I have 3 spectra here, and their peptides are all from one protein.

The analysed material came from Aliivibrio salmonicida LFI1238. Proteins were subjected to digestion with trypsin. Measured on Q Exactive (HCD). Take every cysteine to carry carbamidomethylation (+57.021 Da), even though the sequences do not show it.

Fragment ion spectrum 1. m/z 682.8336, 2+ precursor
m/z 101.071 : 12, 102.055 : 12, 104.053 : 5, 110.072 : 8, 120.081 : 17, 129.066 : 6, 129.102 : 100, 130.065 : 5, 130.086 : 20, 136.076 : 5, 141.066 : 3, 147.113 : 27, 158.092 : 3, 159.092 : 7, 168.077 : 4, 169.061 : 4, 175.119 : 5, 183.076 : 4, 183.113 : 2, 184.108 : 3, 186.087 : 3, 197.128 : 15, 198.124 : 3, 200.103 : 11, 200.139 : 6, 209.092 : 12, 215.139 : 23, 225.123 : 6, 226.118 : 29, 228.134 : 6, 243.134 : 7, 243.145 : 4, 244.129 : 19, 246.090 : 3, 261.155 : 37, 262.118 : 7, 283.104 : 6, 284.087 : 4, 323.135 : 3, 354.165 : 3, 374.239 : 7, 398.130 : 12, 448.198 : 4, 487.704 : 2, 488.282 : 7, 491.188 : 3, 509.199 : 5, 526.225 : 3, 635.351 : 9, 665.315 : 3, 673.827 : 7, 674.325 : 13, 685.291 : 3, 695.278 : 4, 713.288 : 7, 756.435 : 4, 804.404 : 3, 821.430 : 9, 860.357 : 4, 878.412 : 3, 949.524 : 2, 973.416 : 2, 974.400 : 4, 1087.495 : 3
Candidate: QGDDKWFNINK (99%)
Annotation: 101.071: a1, 120.081: imm(F), 129.102: y1-H2O, 130.086: y1-NH3, 147.113: y1, 158.092: a2, 159.092: imm(W), 168.077: b2-H2O, 169.061: b2-NH3, 186.087: b2, 200.139: internal-NI-CO, 228.134: internal-NI, 243.145: y2-H2O, 244.129: y2-NH3, 261.155: y2, 262.118: internal-FN, 283.104: b3-H2O, 284.087: b3-NH3, 374.239: y3, 398.130: b4-H2O, 448.198: internal-WFN, 487.704: b8-NH3²⁺, 488.282: y4, 526.225: b5-H2O, 635.351: y5, 673.827: prec-H2O²⁺, 674.325: prec-NH3²⁺, 713.288: b6-NH3, 804.404: y6-NH3, 821.430: y6, 860.357: b7-NH3, 949.524: y7, 973.416: b8-H2O, 974.400: b8-NH3

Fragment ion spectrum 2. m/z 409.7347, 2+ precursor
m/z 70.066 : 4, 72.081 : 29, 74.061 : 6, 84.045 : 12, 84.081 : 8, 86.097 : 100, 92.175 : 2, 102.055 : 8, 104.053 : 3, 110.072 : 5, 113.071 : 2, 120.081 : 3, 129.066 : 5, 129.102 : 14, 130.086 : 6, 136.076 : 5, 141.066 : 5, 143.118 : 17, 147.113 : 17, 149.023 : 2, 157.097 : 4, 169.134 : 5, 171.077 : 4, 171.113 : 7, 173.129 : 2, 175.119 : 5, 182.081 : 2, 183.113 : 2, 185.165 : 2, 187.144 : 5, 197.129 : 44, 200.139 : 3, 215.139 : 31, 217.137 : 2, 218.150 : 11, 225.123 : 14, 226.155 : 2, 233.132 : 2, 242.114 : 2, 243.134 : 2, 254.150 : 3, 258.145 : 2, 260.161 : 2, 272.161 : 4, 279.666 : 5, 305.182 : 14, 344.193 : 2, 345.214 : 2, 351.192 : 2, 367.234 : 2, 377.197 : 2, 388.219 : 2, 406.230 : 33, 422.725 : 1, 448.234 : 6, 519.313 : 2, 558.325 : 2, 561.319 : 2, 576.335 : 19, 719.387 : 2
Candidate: ELGLTSAK (99%)
Annotation: 74.061: imm(T), 84.045: imm(E-H2O), 84.081: imm(K-NH3), 86.097: imm(L/I), 102.055: a1, 129.102: y1-H2O, 130.086: y1-NH3, 143.118: internal-LG-CO, 147.113: y1, 171.113: internal-LG, 200.139: y2-H2O, 215.139: a2, 218.150: y2, 225.123: b2-H2O, 243.134: b2, 260.161: y5²⁺, 272.161: a3, 279.666: y6-H2O²⁺, 305.182: y3, 345.214: y7²⁺, 388.219: y4-H2O, 406.230: y4, 519.313: y5, 558.325: y6-H2O, 576.335: y6

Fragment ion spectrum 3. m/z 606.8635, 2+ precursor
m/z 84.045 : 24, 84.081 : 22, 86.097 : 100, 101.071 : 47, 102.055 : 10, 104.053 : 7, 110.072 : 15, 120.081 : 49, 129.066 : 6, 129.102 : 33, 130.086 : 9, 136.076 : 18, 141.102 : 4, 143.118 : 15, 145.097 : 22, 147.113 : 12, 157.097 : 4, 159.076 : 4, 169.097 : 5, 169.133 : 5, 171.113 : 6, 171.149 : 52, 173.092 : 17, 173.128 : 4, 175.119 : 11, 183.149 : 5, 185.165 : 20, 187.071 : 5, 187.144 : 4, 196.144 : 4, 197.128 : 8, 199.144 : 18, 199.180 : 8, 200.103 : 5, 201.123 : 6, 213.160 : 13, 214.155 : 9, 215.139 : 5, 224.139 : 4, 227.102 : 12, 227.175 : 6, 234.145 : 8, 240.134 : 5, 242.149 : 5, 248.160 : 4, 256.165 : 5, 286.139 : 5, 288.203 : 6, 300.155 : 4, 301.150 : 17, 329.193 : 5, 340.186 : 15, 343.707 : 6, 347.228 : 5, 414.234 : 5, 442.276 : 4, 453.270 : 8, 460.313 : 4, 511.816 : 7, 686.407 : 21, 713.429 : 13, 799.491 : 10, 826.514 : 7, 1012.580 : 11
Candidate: TAQILPEIISK (99%)
Annotation: 84.045: imm(E-H2O), 84.081: imm(K-NH3), 86.097: imm(L/I), 101.071: imm(Q), 102.055: imm(E), 129.102: y1-H2O, 130.086: y1-NH3, 145.097: a2, 147.113: y1, 173.092: b2, 234.145: y2, 301.150: b3, 340.186: internal-LPE, 343.707: y6²⁺, 347.228: y3, 414.234: b4, 453.270: internal-ILPE, 460.313: y4, 511.816: y9-H2O²⁺, 686.407: y6, 799.491: y7

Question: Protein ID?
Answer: General L-amino acid-binding periplasmic protein (aapJ, B6EHS9).

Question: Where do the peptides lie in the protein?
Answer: ELGLTSAK (137-144), TAQILPEIISK (216-226), QGDDKWFNINK (235-245).

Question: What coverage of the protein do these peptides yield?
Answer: 30 of 342 residues; coverage 9%.